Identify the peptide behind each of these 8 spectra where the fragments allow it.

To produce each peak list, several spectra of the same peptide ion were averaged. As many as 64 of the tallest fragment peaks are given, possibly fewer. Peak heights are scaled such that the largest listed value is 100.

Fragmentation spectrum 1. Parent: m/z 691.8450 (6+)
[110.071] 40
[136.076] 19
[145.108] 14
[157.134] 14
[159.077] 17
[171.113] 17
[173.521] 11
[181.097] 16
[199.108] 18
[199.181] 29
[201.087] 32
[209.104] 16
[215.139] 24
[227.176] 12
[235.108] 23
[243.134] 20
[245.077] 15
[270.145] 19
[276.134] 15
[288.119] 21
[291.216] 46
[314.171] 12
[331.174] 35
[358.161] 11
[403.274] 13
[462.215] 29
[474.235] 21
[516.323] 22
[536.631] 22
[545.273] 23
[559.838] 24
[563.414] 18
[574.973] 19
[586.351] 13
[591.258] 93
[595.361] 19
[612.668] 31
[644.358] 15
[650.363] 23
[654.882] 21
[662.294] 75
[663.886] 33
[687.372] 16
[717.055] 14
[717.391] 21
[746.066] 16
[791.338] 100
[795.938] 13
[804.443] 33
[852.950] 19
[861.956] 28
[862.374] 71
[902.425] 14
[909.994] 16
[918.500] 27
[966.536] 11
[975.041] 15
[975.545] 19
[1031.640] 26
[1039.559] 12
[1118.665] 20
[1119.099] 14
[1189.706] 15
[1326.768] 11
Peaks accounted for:
291.216 → y(1)+ +K(+144.10)
563.414 → y(2)+ +K(+144.10)
403.274 → y(4)++ +IE
1031.640 → y(6)+ +PE
516.323 → y(6)++
1118.665 → y(7)+ +S
559.838 → y(7)++
1189.706 → y(8)+ +A
595.361 → y(8)++
1326.768 → y(9)+ +H
663.886 → y(9)++
804.443 → y(12)++ +SGH
536.631 → y(12)+++
861.956 → y(13)++ +D
574.973 → y(13)+++
918.500 → y(14)++ +I
612.668 → y(14)+++
975.041 → y(15)++ +L
650.363 → y(15)+++
1039.559 → y(16)++ +E
717.055 → y(17)+++ +A
746.066 → y(18)+++ +S
331.174 → b(2)+ +(+144.10)-AD
462.215 → b(3)+ +M
591.258 → b(4)+ +E
662.294 → b(5)+ +A
791.338 → b(6)+ +E
862.374 → b(7)+ +A
586.351 → y(8)-H2O++
654.882 → y(9)-H2O++
852.950 → y(13)-H2O++
966.536 → y(15)-NH3++
159.077 → int SA
171.113 → int PT-CO
181.097 → int PT-H2O
199.108 → int PT
199.181 → int LI-CO
201.087 → int EA
209.104 → int HA
215.139 → int LE-CO
227.176 → int LI
235.108 → int FS
243.134 → int LE
245.077 → int ED
270.145 → int APT
276.134 → int FQ
288.119 → int SAE
314.171 → int ALE
358.161 → int LED
474.235 → int PTFQ
545.273 → int PTFQA
110.071 → Imm-H
145.108 → whole tag
717.391 → y(17)+++ M+1
975.545 → y(15)++ M+1
Best match: (+144.10)-ADMEAEAPTFQALEDFSAELIDSGHHASPEIEK(+144.10)K(+144.10)
ID confidence: near certain, 99%

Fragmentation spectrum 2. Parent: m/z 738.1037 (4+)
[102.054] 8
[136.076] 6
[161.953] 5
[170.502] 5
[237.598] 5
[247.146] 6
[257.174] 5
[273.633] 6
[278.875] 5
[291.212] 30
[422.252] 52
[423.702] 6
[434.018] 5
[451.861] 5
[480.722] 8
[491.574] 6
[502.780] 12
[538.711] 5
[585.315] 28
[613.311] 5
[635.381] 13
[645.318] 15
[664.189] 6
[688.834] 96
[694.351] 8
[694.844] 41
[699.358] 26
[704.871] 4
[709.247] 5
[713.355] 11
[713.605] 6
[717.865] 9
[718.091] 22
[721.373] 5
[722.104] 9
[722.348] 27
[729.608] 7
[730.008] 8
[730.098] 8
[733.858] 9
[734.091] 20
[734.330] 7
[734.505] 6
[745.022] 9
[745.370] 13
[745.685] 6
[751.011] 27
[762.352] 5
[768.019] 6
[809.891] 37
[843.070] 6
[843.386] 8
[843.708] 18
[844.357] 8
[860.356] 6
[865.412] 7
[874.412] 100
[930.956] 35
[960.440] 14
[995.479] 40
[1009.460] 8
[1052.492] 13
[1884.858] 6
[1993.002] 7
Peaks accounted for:
291.212 → y(1)+ +K(+144.10)
422.252 → y(2)+ +M
585.315 → y(3)+ +Y
699.358 → y(4)+ +N
423.702 → y(5)++ +M(+15.99)
960.440 → y(6)+ +N
480.722 → y(6)++
645.318 → b(9)++
694.844 → b(10)++ +V
745.370 → b(11)++ +T
809.891 → b(12)++ +E
874.412 → b(13)++ +E
930.956 → b(14)++ +L
995.479 → b(15)++ +E
1052.492 → b(16)++ +N
865.412 → b(13)-H2O++
722.104 → prec-CH4SO++++
102.054 → Imm-E
136.076 → Imm-Y
722.348 → prec-CH4SO++++ M+1
Best match: (+144.10)-DVNNNDK(+144.10)SNVTEELENM(+15.99)NYMK(+144.10)
ID confidence: near certain, 99%

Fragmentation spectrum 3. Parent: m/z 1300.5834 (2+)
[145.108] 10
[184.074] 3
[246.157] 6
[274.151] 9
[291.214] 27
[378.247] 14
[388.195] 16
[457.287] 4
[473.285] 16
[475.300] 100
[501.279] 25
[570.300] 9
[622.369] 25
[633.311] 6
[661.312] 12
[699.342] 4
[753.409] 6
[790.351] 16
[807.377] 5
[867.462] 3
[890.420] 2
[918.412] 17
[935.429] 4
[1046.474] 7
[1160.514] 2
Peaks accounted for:
291.214 → y(1)+ +K(+144.10)
378.247 → y(2)+ +S
475.300 → y(3)+ +P
622.369 → y(4)+ +F
753.409 → y(5)+ +M
274.151 → b(1)+ +(+144.10)-E
388.195 → b(2)+ +N
501.279 → b(3)+ +L
661.312 → b(4)+ +C(+57.02)
790.351 → b(5)+ +E
918.412 → b(6)+ +Q
1046.474 → b(7)+ +Q
1160.514 → b(8)+ +N
457.287 → y(3)-H2O+
246.157 → a(1)+
473.285 → a(3)+
633.311 → a(4)+
890.420 → a(6)+
145.108 → whole tag
Best match: (+144.10)-ENLC(+57.02)EQQNNDETNNMFPSK(+144.10)
ID confidence: near certain, 99%

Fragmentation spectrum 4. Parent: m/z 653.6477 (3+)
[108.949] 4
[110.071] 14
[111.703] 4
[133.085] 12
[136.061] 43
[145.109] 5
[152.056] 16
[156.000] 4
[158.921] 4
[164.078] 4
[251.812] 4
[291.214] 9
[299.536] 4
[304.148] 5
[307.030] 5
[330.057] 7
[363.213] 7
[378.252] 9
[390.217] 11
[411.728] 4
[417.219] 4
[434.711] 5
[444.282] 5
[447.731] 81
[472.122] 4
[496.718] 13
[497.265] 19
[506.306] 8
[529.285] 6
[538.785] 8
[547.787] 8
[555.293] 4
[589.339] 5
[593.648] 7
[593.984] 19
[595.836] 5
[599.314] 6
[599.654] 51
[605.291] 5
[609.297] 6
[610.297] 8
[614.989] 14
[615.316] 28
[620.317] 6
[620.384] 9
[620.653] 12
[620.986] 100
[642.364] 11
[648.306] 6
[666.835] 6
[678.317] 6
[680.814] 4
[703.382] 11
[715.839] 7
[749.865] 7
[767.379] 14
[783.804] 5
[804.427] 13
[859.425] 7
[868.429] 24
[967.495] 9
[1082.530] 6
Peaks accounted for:
291.214 → y(1)+ +K(+144.10)
378.252 → y(2)+ +S
506.306 → y(3)+ +Q
767.379 → y(5)+ +NM(+15.99)
868.429 → y(6)+ +T
434.711 → y(6)++
967.495 → y(7)+ +V
1082.530 → y(8)+ +D
610.297 → y(9)++ +H
666.835 → y(10)++ +L
363.213 → b(2)+ +(+144.10)-AF
496.718 → b(7)++
589.339 → y(4)-CH4SO+
703.382 → y(5)-CH4SO+
804.427 → y(6)-CH4SO+
749.865 → y(12)-H3PO4++
529.285 → b(4)-H3PO4+
642.364 → b(5)-H3PO4+
390.217 → b(6)-H3PO4++
447.731 → b(7)-H3PO4++
497.265 → b(8)-H3PO4++
547.787 → b(9)-H3PO4++
678.317 → b(11)-H3PO4++
620.986 → prec-H3PO4+++
110.071 → Imm-H
145.109 → whole tag
Best match: (+144.10)-AFPS(+79.97)LHDVTNM(+15.99)QSK(+144.10)
ID confidence: near certain, 99%

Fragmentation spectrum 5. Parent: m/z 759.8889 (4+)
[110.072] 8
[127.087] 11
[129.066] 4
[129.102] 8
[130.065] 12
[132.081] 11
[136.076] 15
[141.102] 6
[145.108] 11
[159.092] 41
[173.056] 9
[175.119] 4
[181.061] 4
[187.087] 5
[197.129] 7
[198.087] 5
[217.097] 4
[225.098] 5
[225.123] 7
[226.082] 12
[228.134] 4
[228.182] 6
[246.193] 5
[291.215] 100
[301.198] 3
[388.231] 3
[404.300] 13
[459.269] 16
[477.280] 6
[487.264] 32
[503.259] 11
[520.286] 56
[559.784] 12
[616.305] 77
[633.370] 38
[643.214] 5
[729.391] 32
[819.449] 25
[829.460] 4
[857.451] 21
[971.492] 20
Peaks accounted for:
291.215 → y(1)+ +K(+144.10)
520.286 → y(3)+ +ND
633.370 → y(4)+ +I
819.449 → y(5)+ +W
487.264 → b(3)+ +(+144.10)-DNL
616.305 → b(4)+ +E
729.391 → b(5)+ +L
857.451 → b(6)+ +Q
971.492 → b(7)+ +N
388.231 → y(2)-H2O+
503.259 → y(3)-NH3+
459.269 → a(3)+
829.460 → a(6)+
228.134 → int NL
159.092 → Imm-W
145.108 → whole tag
Best match: (+144.10)-DNLELQNFLQNC(+57.02)QELTLWINDK(+144.10)
ID confidence: very likely, 90%

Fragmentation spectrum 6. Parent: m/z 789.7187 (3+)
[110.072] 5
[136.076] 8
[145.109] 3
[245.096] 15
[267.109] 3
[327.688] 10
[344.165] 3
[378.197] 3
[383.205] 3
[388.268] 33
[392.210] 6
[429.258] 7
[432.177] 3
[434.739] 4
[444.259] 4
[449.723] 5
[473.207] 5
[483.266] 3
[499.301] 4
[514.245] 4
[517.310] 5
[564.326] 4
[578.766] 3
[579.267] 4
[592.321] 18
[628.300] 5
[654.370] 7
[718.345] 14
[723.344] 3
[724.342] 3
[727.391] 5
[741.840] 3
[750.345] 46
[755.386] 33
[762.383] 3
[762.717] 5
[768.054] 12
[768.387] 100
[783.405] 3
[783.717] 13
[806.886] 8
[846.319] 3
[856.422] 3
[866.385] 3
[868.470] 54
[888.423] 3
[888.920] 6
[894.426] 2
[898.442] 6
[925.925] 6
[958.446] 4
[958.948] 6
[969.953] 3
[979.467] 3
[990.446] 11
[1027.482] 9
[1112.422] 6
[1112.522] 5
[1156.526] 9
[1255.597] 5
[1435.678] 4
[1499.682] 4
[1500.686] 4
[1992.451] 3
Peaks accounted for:
388.268 → y(2)+ +PK(+144.10)
517.310 → y(3)+ +E
654.370 → y(4)+ +H
327.688 → y(4)++
783.405 → y(5)+ +E
392.210 → y(5)++
898.442 → y(6)+ +D
449.723 → y(6)++
1027.482 → y(7)+ +E
514.245 → y(7)++
1156.526 → y(8)+ +E
578.766 → y(8)++
1255.597 → y(9)+ +V
628.300 → y(9)++
1499.682 → y(11)+ +PM(+15.99)
750.345 → y(11)++
806.886 → y(12)++ +L
888.423 → y(13)++ +Y
969.953 → y(14)++ +Y
429.258 → b(3)+ +(+144.10)-GLN
592.321 → b(4)+ +Y
755.386 → b(5)+ +Y
868.470 → b(6)+ +L
925.925 → b(14)++
990.446 → b(15)++ +E
499.301 → y(3)-H2O+
383.205 → y(5)-H2O++
1435.678 → y(11)-CH4SO+
718.345 → y(11)-CH4SO++
856.422 → y(13)-CH4SO++
564.326 → a(4)+
727.391 → a(5)+
768.387 → prec-CH4SO+++
783.717 → prec-H2O+++
245.096 → int PM(+15.99)
267.109 → int EH
344.165 → int PM(+15.99)V
473.207 → int PM(+15.99)VE
110.072 → Imm-H
136.076 → Imm-Y
145.109 → whole tag
579.267 → y(8)++ M+1
1500.686 → y(11)+ M+1
Best match: (+144.10)-GLNYYLPM(+15.99)VEEDEHEPK(+144.10)
ID confidence: near certain, 99%

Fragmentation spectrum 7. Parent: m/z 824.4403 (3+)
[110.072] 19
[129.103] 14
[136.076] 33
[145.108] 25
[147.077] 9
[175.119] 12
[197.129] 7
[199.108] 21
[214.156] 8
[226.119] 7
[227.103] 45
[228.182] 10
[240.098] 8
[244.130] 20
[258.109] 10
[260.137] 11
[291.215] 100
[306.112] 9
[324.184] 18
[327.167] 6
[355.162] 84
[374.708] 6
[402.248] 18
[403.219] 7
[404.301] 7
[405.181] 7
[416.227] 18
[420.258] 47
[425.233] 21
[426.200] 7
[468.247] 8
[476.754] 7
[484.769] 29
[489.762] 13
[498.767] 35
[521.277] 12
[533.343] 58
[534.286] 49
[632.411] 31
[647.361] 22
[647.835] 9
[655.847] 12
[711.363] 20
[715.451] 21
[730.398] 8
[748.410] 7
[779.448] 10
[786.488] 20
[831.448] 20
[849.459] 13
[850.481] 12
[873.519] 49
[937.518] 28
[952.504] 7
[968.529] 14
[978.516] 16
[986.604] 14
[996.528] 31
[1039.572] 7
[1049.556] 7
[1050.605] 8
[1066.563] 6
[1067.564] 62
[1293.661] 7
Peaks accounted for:
291.215 → y(1)+ +K(+144.10)
420.258 → y(2)+ +E
533.343 → y(3)+ +L
632.411 → y(4)+ +V
779.448 → y(5)+ +M(+15.99)
850.481 → y(6)+ +A
937.518 → y(7)+ +S
1050.605 → y(8)+ +I
260.137 → b(1)+ +(+144.10)-D
647.361 → b(3)+ +K(+144.10)D
324.184 → b(3)++
748.410 → b(4)+ +T
374.708 → b(4)++
849.459 → b(5)+ +T
425.233 → b(5)++
996.528 → b(6)+ +F
498.767 → b(6)++
1067.564 → b(7)+ +A
534.286 → b(7)++
1293.661 → b(9)+ +PE
711.363 → b(10)++ +Q
402.248 → y(2)-H2O+
715.451 → y(5)-CH4SO+
786.488 → y(6)-CH4SO+
873.519 → y(7)-CH4SO+
986.604 → y(8)-CH4SO+
730.398 → b(4)-H2O+
831.448 → b(5)-H2O+
416.227 → b(5)-H2O++
978.516 → b(6)-H2O+
489.762 → b(6)-H2O++
1049.556 → b(7)-H2O+
968.529 → a(6)+
1039.572 → a(7)+
199.108 → int PE-CO
227.103 → int PE
240.098 → int EQ-H2O
258.109 → int EQ
306.112 → int SAM(+15.99)
355.162 → int PEQ
405.181 → int SAM(+15.99)V
426.200 → int APEQ
468.247 → int PEQI
145.108 → whole tag
Best match: (+144.10)-DK(+144.10)DTTFAPEQISAM(+15.99)VLEK(+144.10)
ID confidence: near certain, 99%

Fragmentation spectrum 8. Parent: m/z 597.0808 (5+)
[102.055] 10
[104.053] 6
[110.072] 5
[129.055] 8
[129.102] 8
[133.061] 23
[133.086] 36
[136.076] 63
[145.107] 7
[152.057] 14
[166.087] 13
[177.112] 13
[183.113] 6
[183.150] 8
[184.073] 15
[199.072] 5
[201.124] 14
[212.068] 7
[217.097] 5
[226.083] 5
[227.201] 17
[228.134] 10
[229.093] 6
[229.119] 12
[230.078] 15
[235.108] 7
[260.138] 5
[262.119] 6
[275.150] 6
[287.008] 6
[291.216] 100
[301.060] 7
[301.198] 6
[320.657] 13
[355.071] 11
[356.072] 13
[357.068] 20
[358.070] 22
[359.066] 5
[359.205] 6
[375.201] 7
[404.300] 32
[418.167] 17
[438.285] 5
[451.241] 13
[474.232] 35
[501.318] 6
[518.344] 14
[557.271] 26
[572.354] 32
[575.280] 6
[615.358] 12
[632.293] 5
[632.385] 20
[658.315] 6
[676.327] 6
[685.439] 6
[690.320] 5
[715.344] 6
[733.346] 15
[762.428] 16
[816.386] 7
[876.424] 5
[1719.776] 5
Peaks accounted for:
291.216 → y(1)+ +K(+144.10)
404.300 → y(2)+ +L
518.344 → y(3)+ +N
632.385 → y(4)+ +N
260.138 → b(1)+ +(+144.10)-D
359.205 → b(2)+ +V
474.232 → b(3)+ +D
575.280 → b(4)+ +T
676.327 → b(5)+ +T
733.346 → b(6)+ +G
501.318 → y(3)-NH3+
615.358 → y(4)-NH3+
762.428 → y(5)-NH3+
557.271 → b(4)-H2O+
658.315 → b(5)-H2O+
715.344 → b(6)-H2O+
816.386 → b(7)-H2O+
201.124 → int LD-CO
228.134 → int NL
229.093 → int NN
229.119 → int LD
230.078 → int DN
262.119 → int FN
375.201 → int IFN
102.055 → Imm-E
104.053 → Imm-M
136.076 → Imm-Y
145.107 → whole tag
Best match: (+144.10)-DVDTTGTLDNYGMGNEM(+15.99)DIFNNLK(+144.10)
ID confidence: toss-up, 50%
Close rivals: (+144.10)-DVDTTGTLDNYGM(+15.99)GNEMDIFNNLK(+144.10) - toss-up, 40%
The fragments leave the site open.

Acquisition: In terms of species, the sample is from Plasmodium falciparum. Peptide fragmentation: HCD.